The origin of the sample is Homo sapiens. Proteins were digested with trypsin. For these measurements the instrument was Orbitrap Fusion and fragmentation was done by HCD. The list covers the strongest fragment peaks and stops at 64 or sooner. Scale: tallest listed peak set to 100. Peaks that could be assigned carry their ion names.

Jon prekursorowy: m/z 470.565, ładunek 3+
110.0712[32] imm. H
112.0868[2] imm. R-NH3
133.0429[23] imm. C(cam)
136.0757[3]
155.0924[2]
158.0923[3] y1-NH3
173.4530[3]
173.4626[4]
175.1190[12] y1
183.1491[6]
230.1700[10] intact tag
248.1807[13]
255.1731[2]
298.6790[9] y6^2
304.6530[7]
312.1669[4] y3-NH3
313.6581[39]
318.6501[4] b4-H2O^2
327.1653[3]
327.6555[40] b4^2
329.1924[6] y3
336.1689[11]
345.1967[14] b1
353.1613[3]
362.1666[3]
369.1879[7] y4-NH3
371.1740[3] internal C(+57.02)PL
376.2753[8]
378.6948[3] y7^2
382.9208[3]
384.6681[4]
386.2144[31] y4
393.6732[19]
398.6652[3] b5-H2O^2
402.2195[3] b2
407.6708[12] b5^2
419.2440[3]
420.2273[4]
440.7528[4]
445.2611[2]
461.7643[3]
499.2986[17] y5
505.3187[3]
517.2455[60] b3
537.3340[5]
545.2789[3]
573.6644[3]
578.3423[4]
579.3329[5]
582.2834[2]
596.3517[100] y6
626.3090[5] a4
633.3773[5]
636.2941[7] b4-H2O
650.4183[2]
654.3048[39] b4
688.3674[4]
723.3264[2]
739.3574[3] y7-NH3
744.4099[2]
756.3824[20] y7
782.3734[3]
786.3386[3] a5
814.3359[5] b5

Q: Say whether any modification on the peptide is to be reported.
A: Yes, specifically a TMT 6/10/11-plex tag on the N-terminus, deamidation on N1 and carbamidomethylation on C5.

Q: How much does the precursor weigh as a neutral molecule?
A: 1408.673 Da, where the mass equals 3 times (m/z − 1.00728).

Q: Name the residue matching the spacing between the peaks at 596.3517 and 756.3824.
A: The gap amounts to 160.0307; the matching residue is cysteine (C) with carbamidomethylation at residue mass 160.0306.

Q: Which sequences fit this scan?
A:
  (+229.16)-N(+0.98)GDHC(+57.02)PLGPGR [99%]

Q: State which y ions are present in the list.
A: y1, y3, y4, y5, y6 and y7.

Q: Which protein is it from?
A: Growth/differentiation factor 15 (GDF15, Q99988), residues 199 to 209.

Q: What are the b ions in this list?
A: b1, b2, b3, b4 and b5.